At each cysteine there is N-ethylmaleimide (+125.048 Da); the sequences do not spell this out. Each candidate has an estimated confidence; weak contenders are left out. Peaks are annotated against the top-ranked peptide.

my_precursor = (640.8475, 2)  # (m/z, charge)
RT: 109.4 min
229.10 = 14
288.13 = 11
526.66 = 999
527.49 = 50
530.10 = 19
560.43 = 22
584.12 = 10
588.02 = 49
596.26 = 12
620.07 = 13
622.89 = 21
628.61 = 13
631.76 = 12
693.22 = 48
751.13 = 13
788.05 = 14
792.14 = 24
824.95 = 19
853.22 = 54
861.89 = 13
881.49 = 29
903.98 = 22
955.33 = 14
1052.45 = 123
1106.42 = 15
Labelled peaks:
* 288.13 = y2 +LR
* 693.22 = y5 +YEI
* 792.14 = y6 +V
* 1052.45 = y8 +PY
* 526.66 = y8++
* 588.02 = b5
* 1106.42 = b9
Peptide matches:
1. DIPYVYEILR (99%)
Chemical formula: C61H93N13O17
Precursor error: -0.6 ppm
Matched intensity: 78%
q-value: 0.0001
Residues the ladder does not order: D1-I2, P3-Y4, Y6-I8

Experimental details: Peptides were generated by digestion with trypsin. The peptide ions were fragmented by CID; the mass spectrometer was Orbitrap Fusion Lumos. Low-resolution MS/MS; allow 0.5 m/z on fragment masses.